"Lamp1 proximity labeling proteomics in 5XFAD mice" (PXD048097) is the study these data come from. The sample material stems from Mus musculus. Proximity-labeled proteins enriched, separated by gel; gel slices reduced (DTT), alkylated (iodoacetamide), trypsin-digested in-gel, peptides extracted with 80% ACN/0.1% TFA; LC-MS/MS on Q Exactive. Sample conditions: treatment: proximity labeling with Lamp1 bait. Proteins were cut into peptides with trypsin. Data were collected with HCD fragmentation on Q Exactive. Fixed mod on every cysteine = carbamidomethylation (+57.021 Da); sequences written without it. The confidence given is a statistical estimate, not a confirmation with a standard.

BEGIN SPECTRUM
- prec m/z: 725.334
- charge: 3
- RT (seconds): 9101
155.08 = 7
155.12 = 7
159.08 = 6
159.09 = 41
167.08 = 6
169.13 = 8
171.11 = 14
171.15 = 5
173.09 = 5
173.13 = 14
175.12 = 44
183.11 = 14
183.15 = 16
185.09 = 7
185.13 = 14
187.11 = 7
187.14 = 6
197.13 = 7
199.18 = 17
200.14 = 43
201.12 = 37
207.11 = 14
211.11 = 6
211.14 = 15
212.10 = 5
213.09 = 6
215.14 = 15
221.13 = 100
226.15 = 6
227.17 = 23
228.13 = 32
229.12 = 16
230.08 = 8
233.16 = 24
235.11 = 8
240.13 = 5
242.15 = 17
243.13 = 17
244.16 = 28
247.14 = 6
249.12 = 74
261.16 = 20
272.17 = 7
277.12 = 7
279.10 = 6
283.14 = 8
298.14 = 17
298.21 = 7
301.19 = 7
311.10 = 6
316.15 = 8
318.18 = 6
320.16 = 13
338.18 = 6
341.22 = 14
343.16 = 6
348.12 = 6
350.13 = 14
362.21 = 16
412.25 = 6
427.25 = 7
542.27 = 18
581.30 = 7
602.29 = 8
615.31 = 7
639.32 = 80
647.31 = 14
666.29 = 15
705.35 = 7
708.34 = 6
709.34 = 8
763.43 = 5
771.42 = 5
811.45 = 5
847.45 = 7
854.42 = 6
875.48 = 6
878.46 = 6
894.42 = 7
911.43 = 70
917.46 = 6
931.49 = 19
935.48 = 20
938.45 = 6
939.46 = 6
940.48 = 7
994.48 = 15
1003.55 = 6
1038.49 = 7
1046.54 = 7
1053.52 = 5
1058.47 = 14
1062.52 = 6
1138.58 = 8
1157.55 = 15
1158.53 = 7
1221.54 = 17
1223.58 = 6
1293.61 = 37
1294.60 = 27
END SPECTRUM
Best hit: TFIFSDLEYM(+15.99)GQSPGFYR
Est. probability: 99%
Mods: oxidation on M10; Calculated monoisotopic mass: 2172.9826 Da; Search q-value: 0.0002; Taxon: Mus musculus; Order not shown by the fragments: T1-F2, F4-E8, Q12-S13
Peaks accounted for: 175.12 [y1] | 221.13 [a2] | 243.13 [y3^2] | 249.12 [b2] | 298.14 [SDL-18 internal] | 316.15 [SDL internal] | 320.16 [y5^2] | 338.18 [y2] | 350.13 [FSD internal] | 362.21 [b3] | 542.27 [y4] | 639.32 [y5] | 708.34 [y6-18] | 854.42 [y7] | 894.42 [y8-17] | 911.43 [y8] | 1058.47 [y9] | 1221.54 [y10]